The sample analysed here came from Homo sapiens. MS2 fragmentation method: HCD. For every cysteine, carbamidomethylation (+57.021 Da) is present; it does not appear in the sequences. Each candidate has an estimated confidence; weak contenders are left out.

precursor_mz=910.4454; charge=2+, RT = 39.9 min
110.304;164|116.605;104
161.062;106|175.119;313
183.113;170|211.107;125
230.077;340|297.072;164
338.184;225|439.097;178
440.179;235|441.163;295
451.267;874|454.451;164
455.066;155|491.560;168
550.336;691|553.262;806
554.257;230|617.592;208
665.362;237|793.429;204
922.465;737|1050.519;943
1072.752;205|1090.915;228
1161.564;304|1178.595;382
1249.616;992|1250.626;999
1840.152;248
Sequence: EVDNLAQQEQDVLYR - firm, 99%
Calculated mass: 1818.8748 Da | Precursor mass error: +0.8 ppm | Explained intensity: 74% | Bonds covered: 9 of 14 | Protein: E3 ubiquitin-protein ligase Jade-2 (JADE2, Q9NQC1) | Protein positions: 450-464 | Protein's organism: Homo sapiens | Precursor neutral mass: 1818.876 Da | Order not shown by the fragments: E1-L5, A6-Q7
Ions assigned: {"1250.626": "y10 iso1", "1249.616": "y10", "1050.519": "y8", "451.267": "y3", "553.262": "b5-H2O", "922.465": "y7", "550.336": "y4", "230.077": "internal-DN", "175.119": "y1", "1161.564": "y9-NH3", "441.163": "b4-NH3", "665.362": "y5", "440.179": "b4-H2O", "338.184": "y2", "793.429": "y6", "211.107": "b2-H2O"}